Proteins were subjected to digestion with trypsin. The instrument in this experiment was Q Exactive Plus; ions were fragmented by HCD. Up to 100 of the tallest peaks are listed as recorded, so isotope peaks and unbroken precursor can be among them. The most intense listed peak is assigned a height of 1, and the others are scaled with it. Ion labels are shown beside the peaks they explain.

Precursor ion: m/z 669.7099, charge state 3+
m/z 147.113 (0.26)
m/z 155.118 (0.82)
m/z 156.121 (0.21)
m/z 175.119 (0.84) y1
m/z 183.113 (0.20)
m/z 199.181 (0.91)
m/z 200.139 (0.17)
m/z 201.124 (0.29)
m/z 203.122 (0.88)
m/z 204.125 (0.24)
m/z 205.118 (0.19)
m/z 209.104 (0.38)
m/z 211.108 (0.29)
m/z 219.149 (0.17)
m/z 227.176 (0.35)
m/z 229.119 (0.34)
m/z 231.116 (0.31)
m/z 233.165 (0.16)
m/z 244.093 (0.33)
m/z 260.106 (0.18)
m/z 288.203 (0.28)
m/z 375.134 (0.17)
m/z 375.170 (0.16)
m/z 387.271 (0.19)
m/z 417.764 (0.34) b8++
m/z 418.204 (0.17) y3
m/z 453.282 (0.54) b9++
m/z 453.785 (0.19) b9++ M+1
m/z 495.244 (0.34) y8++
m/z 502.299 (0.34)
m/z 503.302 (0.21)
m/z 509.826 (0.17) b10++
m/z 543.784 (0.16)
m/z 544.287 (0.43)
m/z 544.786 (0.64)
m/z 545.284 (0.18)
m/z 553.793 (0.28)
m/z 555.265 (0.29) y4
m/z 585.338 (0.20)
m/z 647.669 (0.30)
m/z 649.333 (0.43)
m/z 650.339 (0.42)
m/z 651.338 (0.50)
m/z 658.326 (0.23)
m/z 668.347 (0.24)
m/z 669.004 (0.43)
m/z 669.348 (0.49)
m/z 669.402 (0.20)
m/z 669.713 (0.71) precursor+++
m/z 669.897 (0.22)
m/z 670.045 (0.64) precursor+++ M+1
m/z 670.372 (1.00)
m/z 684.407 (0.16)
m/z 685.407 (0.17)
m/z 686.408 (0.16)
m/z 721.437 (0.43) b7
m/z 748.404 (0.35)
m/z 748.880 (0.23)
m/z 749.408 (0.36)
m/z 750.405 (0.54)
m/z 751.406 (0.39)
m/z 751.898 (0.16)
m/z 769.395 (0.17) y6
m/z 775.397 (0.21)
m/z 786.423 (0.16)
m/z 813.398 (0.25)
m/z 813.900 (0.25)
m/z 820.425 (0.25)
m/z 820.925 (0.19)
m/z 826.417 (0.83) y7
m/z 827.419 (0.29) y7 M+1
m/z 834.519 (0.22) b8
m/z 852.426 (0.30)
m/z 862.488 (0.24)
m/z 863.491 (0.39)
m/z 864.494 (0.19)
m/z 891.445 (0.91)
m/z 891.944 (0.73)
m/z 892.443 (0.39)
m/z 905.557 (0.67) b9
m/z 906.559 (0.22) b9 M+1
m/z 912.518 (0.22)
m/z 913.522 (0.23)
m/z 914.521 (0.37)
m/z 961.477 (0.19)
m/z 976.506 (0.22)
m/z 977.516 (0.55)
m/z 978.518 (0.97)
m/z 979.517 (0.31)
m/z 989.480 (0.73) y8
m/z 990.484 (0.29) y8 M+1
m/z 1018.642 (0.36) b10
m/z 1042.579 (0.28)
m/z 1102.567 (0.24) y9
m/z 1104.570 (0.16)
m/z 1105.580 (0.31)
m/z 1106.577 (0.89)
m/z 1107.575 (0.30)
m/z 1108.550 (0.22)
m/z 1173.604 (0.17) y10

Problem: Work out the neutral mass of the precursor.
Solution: Take the m/z, subtract 1.00728, multiply what remains by 3, and you get 2006.108 Da.

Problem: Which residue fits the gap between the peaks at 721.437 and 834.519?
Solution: A gap of 113.082 fits leucine or isoleucine (L/I), residue mass 113.084.

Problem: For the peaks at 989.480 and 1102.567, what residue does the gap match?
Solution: A gap of 113.087 fits leucine or isoleucine (L/I), residue mass 113.084.

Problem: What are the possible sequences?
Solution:
1. LRPGSPLLALYGTLHQDR (99%)